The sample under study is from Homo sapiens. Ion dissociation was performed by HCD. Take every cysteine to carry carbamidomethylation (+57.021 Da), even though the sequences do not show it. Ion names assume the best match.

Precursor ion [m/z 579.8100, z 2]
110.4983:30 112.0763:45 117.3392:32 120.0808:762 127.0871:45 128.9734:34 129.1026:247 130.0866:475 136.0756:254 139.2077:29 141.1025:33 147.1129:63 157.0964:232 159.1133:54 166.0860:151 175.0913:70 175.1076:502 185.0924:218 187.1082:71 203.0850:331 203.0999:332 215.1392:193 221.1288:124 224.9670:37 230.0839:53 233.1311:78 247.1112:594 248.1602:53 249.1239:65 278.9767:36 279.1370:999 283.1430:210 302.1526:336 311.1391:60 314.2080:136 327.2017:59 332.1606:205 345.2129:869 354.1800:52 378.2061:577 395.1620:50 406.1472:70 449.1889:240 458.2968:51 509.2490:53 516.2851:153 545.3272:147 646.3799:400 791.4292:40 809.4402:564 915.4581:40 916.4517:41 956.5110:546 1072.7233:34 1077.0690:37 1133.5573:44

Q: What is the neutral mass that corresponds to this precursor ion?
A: The m/z less the proton mass (1.00728), all multiplied by 2, is 1157.605 Da.

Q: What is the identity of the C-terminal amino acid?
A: K (lysine).

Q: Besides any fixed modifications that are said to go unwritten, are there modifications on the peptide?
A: Nope.

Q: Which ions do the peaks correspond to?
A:
147.1129 → y1 +K
248.1602 → y2 +T
345.2129 → y3 +P
458.2968 → y4 +L
545.3272 → y5 +S
646.3799 → y6 +T
809.4402 → y7 +Y
956.5110 → y8 +F
203.0999 → b2 +TT
129.1026 → y1-H2O
130.0866 → y1-NH3
327.2017 → y3-H2O
791.4292 → y7-H2O
185.0924 → b2-H2O
332.1606 → b3-H2O
175.1076 → a2
221.1288 → TF-CO internal
249.1239 → TF internal
283.1430 → FY-CO internal
311.1391 → FY internal
120.0808 → imm(F)
136.0756 → imm(Y)

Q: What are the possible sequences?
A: TTFYTSLPTK
Est. probability: 99%